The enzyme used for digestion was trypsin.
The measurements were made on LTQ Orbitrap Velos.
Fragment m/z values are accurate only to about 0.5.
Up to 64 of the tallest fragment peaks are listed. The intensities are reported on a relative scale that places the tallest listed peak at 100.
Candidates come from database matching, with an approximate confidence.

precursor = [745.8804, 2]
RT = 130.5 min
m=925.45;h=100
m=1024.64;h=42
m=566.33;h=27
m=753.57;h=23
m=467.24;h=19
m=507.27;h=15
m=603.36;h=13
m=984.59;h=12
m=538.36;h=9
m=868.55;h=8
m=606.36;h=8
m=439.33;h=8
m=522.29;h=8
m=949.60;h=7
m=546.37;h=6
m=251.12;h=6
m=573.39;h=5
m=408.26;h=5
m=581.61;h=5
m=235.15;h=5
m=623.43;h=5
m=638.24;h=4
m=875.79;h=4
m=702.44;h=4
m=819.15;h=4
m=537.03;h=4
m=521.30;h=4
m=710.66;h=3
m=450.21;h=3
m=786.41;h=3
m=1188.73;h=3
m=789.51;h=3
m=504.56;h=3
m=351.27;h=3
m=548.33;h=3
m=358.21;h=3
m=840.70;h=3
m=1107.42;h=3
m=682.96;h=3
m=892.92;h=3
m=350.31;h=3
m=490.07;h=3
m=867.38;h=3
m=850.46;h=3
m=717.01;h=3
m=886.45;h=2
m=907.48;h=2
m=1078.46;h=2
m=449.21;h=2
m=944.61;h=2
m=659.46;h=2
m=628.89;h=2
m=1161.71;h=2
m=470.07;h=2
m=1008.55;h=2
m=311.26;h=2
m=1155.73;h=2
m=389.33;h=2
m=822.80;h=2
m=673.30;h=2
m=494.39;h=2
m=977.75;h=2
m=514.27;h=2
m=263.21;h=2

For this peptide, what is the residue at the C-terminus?
The residue is arginine (R).

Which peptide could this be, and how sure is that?
TDLHVGDFVGFQR (firm)

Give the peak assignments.
y8+ 925.45, y9+ 1024.64, b5+ 566.33, y6+ 753.57, b4+ 467.24, y4+ 507.27, b9+ 984.59, a5+ 538.36, y7+ 868.55, y5+ 606.36, a4+ 439.33, b6+ 623.43, b11+ 1188.73, b5-H2O+ 548.33, b8-H2O+ 867.38, y7-H2O+ 850.46, y8-H2O+ 907.48, b4-H2O+ 449.21, y10+ 1161.71

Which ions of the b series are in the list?
b4, b5, b6, b9 and b11.

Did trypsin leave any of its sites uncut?
None.